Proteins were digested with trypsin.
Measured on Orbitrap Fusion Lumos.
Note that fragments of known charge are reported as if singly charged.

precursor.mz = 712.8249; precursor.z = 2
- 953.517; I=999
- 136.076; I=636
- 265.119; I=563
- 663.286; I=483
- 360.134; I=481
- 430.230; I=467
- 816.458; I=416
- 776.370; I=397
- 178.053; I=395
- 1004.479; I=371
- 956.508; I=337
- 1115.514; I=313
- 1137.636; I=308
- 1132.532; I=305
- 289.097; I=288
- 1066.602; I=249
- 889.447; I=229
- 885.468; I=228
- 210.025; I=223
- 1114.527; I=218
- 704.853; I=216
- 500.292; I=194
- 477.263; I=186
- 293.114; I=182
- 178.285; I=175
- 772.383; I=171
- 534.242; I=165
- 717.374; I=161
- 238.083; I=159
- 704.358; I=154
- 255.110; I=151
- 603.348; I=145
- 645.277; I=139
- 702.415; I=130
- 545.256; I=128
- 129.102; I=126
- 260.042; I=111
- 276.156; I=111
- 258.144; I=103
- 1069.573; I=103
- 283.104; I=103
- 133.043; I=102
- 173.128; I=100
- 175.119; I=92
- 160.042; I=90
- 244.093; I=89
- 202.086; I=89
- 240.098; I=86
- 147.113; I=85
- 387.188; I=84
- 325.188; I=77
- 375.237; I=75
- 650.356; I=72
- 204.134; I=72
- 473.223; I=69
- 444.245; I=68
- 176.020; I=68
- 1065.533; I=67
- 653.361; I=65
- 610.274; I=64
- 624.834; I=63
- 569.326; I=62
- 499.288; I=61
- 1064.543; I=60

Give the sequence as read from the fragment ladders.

Precursor (2+) at m/z 712.8249: neutral mass 1423.635 Da.

Start at 19.018 (water plus a proton) and follow the y series from the C-terminus:
y1 147.113: +128.095 = K
y2 276.156: +129.043 = E
y4 534.242: +258.086 = a mass that would fit E + E
y5 663.286: +129.044 = E
y6 776.370: +113.084 = L/I
y7 889.447: +113.077 = L/I
y8 1004.479: +115.032 = D
y9 1132.532: +128.053 = Q
Whole peptide (MH+) minus the last y ion: 292.11 = maybe E + Y; order not shown

So far the sequence reads (292.11 Da)QDLLE(258.086 Da)EK, with masses in place of the unread parts. Any L could be I.

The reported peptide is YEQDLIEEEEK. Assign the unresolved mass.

YE weighs 292.106, for the gap of 292.11.
EE weighs 258.085, for the gap of 258.086.
The peptide's calculated mass is 1423.635 Da.

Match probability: 99%
Ions assigned:
136.076 → imm Y
265.119 → a2
663.286 → y5
776.370 → y6
1004.479 → y8
1115.514 → y9-NH3
1132.532 → y9
889.447 → y7
1114.527 → y9-H2O
293.114 → b2
534.242 → y4
645.277 → y5-H2O
129.102 → y1-H2O
276.156 → y2
258.144 → y2-H2O
147.113 → y1
387.188 → y3-H2O